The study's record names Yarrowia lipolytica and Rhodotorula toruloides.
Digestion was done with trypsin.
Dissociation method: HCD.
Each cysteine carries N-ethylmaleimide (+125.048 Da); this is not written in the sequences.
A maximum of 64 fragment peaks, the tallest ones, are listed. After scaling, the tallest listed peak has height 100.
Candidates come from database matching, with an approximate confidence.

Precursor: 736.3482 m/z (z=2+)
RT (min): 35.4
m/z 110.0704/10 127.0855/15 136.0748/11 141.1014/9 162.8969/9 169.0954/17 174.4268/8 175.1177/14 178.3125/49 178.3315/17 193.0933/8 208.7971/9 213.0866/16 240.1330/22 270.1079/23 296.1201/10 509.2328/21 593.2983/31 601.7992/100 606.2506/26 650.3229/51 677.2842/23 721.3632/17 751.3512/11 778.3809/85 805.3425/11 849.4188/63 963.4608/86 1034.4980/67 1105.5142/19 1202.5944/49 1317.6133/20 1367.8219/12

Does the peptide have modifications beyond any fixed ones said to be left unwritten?
Modifications to report: none.

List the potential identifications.
GPDPAANAGAGPSFSR [secure]

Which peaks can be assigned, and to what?
a2 at 127.0855 | internal PA-CO at 141.1014 | internal PA at 169.0954 | y1 at 175.1177 | internal PD at 213.0866 | internal PAA at 240.1330 | b3 at 270.1079 | b6 at 509.2328 | y5 at 593.2983 | y13++ at 601.7992 | b7-NH3 at 606.2506 | y6 at 650.3229 | b8-NH3 at 677.2842 | y7 at 721.3632 | y8 at 778.3809 | b10-NH3 at 805.3425 | y9 at 849.4188 | y10 at 963.4608 | y11 at 1034.4980 | y13 at 1202.5944 | y14 at 1317.6133

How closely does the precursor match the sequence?
With a calculated m/z of 736.3499, the error comes to -2.2 ppm.

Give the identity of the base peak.
That's y13++ at m/z 601.7992, in other words the last 13 residues (PAANAGAGPSFSR), charge 2+.

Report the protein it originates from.
RHTO0S05e06040g1_1 (RHTO0S_05e06040g, A0A061AU10, Rhodotorula toruloides), residues 268 to 283; it is shared, with other genes numbering 1.

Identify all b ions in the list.
b3 and b6.